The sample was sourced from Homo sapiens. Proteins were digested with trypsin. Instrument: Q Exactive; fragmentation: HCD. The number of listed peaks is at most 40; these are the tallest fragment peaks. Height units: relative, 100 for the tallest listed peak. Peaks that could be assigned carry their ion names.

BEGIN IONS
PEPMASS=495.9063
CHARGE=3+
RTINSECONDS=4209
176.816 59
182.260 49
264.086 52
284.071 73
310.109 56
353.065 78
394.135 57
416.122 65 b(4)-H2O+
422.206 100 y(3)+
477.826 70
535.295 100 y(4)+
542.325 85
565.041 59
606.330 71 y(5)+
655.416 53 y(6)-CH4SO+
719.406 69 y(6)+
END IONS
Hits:
1. ESGC[Carbamidomethyl]SFVLALM[Oxidation]QK (probable)
Elemental formula: C63H104N16O21S2
Calculated monoisotopic mass: 1484.7003 Da
Precursor mass error: -2.2 ppm
From protein: Calpain-1 catalytic subunit (CAPN1, P07384)
Protein's organism: Homo sapiens